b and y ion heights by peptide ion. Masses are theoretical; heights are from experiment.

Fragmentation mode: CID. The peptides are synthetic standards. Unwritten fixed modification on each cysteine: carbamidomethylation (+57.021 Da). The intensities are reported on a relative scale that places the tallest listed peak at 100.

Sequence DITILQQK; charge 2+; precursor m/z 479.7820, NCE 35
147.113	1	y1
229.118	27	b2
275.171	4	y2
315.203	1	y5++
330.166	14	b3
365.727	13	y6++
403.230	19	y3
422.269	2	y7++
443.250	16	b4
516.314	43	y4
556.334	16	b5
629.398	22	y5
684.393	4	b6
730.446	100	y6
812.451	4	b7
843.530	1	y7

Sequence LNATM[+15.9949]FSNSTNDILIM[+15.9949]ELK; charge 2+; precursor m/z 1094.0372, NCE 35
299.171	1	b3
389.239	8	y3
400.219	2	b4
536.275	82	y4
547.254	10	b5
603.326	1	y10++
649.359	64	y5
694.323	11	b6
747.379	3	y13++
762.443	100	y6
781.355	13	b7
820.914	2	y14++
875.527	35	y7
894.431	10	y15++
895.398	30	b8
944.955	26	y16++
980.474	18	y17++
982.430	10	b9
990.554	31	y8
1037.495	9	y18++
1083.478	3	b10
1104.597	16	y9
1197.521	10	b11
1205.645	35	y10
1292.677	54	y11
1312.547	18	b12
1406.720	42	y12
1425.631	30	b13
1493.752	66	y13
1538.716	16	b14
1640.820	42	y14
1651.800	23	b15
1787.855	10	y15
1798.835	6	b16
1888.903	1	y16
1927.878	2	b17
1959.940	1	y17

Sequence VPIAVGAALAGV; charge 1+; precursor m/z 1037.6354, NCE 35
381.250	6	b4
480.318	2	b5
501.303	1	y6
537.340	3	b6
558.325	3	y7
608.377	8	b7
657.393	6	y8
679.414	19	b8
728.430	6	y9
792.498	51	b9
841.514	1	y10
863.535	100	b10
920.556	54	b11
938.567	5	y11

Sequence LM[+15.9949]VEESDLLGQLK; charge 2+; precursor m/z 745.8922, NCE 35
260.197	8	y2
261.127	17	b2
360.195	17	b3
388.255	5	y3
445.277	52	y4
489.238	15	b4
558.361	19	y5
615.832	2	y11++
618.280	12	b5
671.445	12	y6
689.350	11	y12++
705.312	9	b6
786.472	15	y7
820.339	9	b7
873.504	45	y8
933.423	14	b8
1002.547	45	y9
1046.507	30	b9
1103.529	5	b10
1131.589	54	y10
1230.658	100	y11
1231.588	73	b11
1344.672	8	b12
1377.693	1	y12

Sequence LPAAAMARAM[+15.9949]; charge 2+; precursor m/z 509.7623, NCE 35
166.053	3	y1
211.144	8	b2
237.090	3	y2
282.181	7	b3
298.138	1	y5++
333.657	1	y6++
353.218	12	b4
369.175	1	y7++
391.721	1	b8++
393.191	8	y3
404.694	2	y8++
424.255	16	b5
427.239	3	b9++
453.220	100	y9++
464.229	25	y4
555.296	9	b6
595.269	33	y5
626.333	3	b7
666.306	40	y6
737.343	21	y7
782.434	6	b8
808.380	29	y8
853.471	5	b9
905.433	2	y9

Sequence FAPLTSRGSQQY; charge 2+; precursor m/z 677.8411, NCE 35
219.113	1	b2
310.140	2	y2
316.166	1	b3
387.219	1	b7++
413.196	1	y7++
429.250	1	b4
438.198	1	y3
459.246	1	b9++
463.720	1	y8++
520.262	1	y9++
523.275	1	b10++
525.230	1	y4
530.297	2	b5
568.788	100	y10++
582.252	2	y5
587.304	18	b11++
604.307	2	y11++
617.329	1	b6
738.353	1	y6
773.430	4	b7
825.385	4	y7
830.452	1	b8
917.484	3	b9
926.433	6	y8
1039.517	1	y9
1045.542	8	b10
1136.569	4	y10
1173.601	1	b11
1207.607	1	y11

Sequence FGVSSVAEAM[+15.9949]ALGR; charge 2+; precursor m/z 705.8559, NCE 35
205.097	1	b2
232.140	18	y2
304.166	5	b3
345.224	8	y3
391.198	4	b4
416.262	15	y4
467.245	1	y9++
478.230	5	b5
554.277	4	y11++
563.297	17	y5
577.298	17	b6
603.811	4	y12++
632.322	3	y13++
634.334	28	y6
648.335	11	b7
763.377	40	y7
777.378	7	b8
834.414	100	y8
848.415	6	b9
933.482	22	y9
995.450	7	b10
1020.514	15	y10
1066.487	5	b11
1107.546	22	y11
1179.571	23	b12
1206.615	1	y12
1236.593	5	b13
1263.636	3	y13

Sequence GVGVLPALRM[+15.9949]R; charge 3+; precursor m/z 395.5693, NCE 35
157.097	47	b2
175.119	1	y1
214.119	6	b3
296.173	1	y4++
313.187	17	b4
322.154	1	y2
331.692	1	y5++
380.218	16	y6++
426.271	4	b5
432.277	1	b9++
436.760	100	y7++
478.255	2	y3
486.295	23	y8++
505.794	1	b10++
523.324	1	b6
564.340	1	y10++
591.340	1	y4
594.361	1	b7
662.377	1	y5
707.445	1	b8

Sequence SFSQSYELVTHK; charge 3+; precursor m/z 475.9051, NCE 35
147.113	1	y1
193.113	1	y3++
235.108	11	b2
242.648	1	y4++
284.172	1	y2
299.190	1	y5++
322.140	1	b3
363.711	1	y6++
385.219	2	y3
445.243	1	y7++
450.198	1	b4
484.288	1	y4
488.759	1	y8++
537.230	1	b5
552.788	2	y9++
596.304	100	y10++
640.301	1	b11++
669.838	3	y11++
700.294	1	b6
726.414	1	y6
829.336	1	b7
889.478	1	y7
942.420	1	b8
976.510	1	y8

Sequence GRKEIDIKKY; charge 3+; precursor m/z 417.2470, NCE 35
171.616	1	b3++
182.081	14	y1
214.130	2	b2
236.137	2	b4++
276.181	100	y4++
292.679	10	b5++
310.176	14	y2
333.695	6	y5++
342.225	10	b3
350.193	33	b6++
390.237	31	y6++
406.735	5	b7++
438.271	15	y3
470.782	46	b8++
471.267	46	b4
518.805	2	y8++
534.830	23	b9++
551.355	19	y4
584.352	5	b5
666.382	9	y5
699.378	50	b6
779.466	1	y6
812.462	8	b7
908.509	1	y7
940.557	5	b8